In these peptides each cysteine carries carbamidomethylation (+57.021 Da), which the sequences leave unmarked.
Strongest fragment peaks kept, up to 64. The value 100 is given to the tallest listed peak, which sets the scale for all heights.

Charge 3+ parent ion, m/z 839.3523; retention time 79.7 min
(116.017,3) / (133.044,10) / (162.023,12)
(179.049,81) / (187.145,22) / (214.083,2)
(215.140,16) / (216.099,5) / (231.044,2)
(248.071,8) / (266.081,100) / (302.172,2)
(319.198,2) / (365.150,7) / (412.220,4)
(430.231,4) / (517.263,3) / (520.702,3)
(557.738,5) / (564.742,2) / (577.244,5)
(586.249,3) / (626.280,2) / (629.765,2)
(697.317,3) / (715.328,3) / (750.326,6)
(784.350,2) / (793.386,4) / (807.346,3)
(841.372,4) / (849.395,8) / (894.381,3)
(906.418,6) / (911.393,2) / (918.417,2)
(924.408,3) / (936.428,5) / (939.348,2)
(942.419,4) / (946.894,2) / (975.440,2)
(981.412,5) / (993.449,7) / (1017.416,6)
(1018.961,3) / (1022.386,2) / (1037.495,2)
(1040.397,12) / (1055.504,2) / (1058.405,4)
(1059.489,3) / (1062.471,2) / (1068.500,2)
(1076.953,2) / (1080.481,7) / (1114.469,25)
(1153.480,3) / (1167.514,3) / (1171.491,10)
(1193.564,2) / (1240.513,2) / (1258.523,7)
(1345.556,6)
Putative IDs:
1) TLSQSS[Phospho]ESGTLSSGPPGHTMEVSC | favoured, 65%
2) TLSQSSES[Phospho]GTLSSGPPGHTMEVSC | outside chance, 30%
Too few site-determining ions to place the modification firmly.
From protein: Protein NDRG2 (NDRG2, Q9UN36)
Neutral mass: 2515.035 Da
Annotation (first sequence):
(116.017,3) none / (133.044,10) Imm-C(cam) / (162.023,12) none
(179.049,81) y1 / (187.145,22) a2 / (214.083,2) none
(215.140,16) b2 / (216.099,5) SQ internal / (231.044,2) none
(248.071,8) y2-18 / (266.081,100) y2 / (302.172,2) b3
(319.198,2) none / (365.150,7) y3 / (412.220,4) b4-18
(430.231,4) b4 / (517.263,3) b5 / (520.702,3) none
(557.738,5) y10^2 / (564.742,2) none / (577.244,5) y11-18^2
(586.249,3) y11^2 / (626.280,2) none / (629.765,2) y12^2
(697.317,3) none / (715.328,3) b7-98 / (750.326,6) none
(784.350,2) none / (793.386,4) none / (807.346,3) none
(841.372,4) none / (849.395,8) none / (894.381,3) none
(906.418,6) none / (911.393,2) none / (918.417,2) none
(924.408,3) none / (936.428,5) none / (939.348,2) b9-18
(942.419,4) none / (946.894,2) none / (975.440,2) none
(981.412,5) none / (993.449,7) none / (1017.416,6) y9
(1018.961,3) none / (1022.386,2) none / (1037.495,2) none
(1040.397,12) b10-18 / (1055.504,2) none / (1058.405,4) b10
(1059.489,3) none / (1062.471,2) none / (1068.500,2) none
(1076.953,2) none / (1080.481,7) none / (1114.469,25) y10
(1153.480,3) b11-18 / (1167.514,3) none / (1171.491,10) b11
(1193.564,2) none / (1240.513,2) b12-18 / (1258.523,7) b12
(1345.556,6) b13

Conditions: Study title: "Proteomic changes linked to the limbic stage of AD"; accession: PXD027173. Taxon: Homo sapiens. The digestion used trypsin. Tandem mass spectra were obtained on Q Exactive HF by means of HCD fragmentation.